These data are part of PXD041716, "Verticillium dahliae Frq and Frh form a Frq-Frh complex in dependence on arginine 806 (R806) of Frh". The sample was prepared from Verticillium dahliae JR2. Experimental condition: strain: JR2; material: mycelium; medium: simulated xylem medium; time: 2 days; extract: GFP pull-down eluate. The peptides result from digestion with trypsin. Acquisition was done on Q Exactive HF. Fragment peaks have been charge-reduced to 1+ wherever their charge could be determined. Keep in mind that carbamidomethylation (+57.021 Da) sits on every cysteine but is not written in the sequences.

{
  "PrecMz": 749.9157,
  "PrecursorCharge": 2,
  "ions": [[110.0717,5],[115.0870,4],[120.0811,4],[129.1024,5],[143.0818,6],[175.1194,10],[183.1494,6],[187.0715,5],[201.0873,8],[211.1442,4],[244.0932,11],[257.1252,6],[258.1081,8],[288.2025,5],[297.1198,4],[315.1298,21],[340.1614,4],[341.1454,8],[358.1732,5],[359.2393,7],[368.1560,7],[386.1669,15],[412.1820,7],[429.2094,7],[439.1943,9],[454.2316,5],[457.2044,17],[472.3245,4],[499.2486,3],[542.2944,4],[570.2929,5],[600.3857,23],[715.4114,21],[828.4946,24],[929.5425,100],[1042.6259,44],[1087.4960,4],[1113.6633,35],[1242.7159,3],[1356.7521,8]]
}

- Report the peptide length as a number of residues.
  Length: 15 residues.

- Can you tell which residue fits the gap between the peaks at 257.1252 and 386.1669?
  The spacing comes out at 129.0417. That corresponds to glutamate (E), residue mass 129.0426.

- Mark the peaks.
  a2: 115.0870
b2: 143.0818
y1: 175.1194
internal-GE: 187.0715
internal-EA: 201.0873
internal-DQ: 244.0932
b4: 257.1252
internal-GEA: 258.1081
y2: 288.2025
internal-AGGE: 315.1298
a5: 358.1732
y3: 359.2393
b5-H2O: 368.1560
b5: 386.1669
a6: 429.2094
b6-H2O: 439.1943
b6: 457.2044
y4: 472.3245
a7: 542.2944
b7: 570.2929
y5: 600.3857
y6: 715.4114
y7: 828.4946
y8: 929.5425
y9: 1042.6259
y10: 1113.6633
y11: 1242.7159
y13: 1356.7521

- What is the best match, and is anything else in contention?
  {"AAGGEAITLDQLALR": "high, 99%"}

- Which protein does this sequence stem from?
  Large ribosomal subunit protein uL15/eL18 domain-containing protein (BJF96_g996, A0A2J8CGE8), residues 113 to 127.

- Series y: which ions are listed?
  y1, y2, y3, y4, y5, y6, y7, y8, y9, y10, y11 and y13.